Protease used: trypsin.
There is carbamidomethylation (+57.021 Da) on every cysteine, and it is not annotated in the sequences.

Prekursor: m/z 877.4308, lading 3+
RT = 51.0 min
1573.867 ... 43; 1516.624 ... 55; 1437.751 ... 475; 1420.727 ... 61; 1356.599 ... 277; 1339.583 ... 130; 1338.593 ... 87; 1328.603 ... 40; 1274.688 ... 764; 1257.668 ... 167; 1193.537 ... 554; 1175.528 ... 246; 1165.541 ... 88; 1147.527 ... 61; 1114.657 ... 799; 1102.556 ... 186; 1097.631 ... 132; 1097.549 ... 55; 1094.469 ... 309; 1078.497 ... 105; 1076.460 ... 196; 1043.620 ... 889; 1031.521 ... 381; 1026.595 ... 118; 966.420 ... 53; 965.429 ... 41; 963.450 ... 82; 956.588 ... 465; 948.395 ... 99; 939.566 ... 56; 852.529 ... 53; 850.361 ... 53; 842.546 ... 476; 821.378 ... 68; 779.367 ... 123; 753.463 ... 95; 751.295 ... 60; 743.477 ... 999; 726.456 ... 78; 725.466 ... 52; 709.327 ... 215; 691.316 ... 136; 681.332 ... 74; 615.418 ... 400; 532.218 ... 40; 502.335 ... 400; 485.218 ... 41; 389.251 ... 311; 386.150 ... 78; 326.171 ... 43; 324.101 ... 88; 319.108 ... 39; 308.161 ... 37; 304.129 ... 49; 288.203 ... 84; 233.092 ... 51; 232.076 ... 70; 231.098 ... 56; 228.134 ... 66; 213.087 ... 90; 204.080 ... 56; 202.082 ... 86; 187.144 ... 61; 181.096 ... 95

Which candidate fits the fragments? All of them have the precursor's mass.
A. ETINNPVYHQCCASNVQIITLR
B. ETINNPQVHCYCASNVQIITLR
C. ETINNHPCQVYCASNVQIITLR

Option C: ETINNHPCQVYCASNVQIITLR. Ion matches (b and y): 13 for A, 15 for B and 17 for C.

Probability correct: 99%
Fragment matches: internal-SN (202.082), internal-CA-CO (204.080), b2-H2O (213.087), internal-IN (228.134), b2 (231.098), internal-CA (232.076), y2 (288.203), internal-CAS (319.108), internal-YC (324.101), b3-H2O (326.171), internal-PCQ (386.150), y3 (389.251), internal-PCQV (485.218), y4 (502.335), y5 (615.418), a6 (681.332), b6-H2O (691.316), b6 (709.327), y6-H2O (725.466), y6-NH3 (726.456), y6 (743.477), y7 (842.546), y8-NH3 (939.566), b8-H2O (948.395), y8 (956.588), y9-NH3 (1026.595), y9 (1043.620), b9-H2O (1076.460), b9 (1094.469), y10-NH3 (1097.631), y10 (1114.657), a10 (1165.541), b10-H2O (1175.528), b10 (1193.537), y11-NH3 (1257.668), y11 (1274.688), a11 (1328.603), b11-H2O (1338.593), b11-NH3 (1339.583), b11 (1356.599), y12-NH3 (1420.727), y12 (1437.751), b12 (1516.624)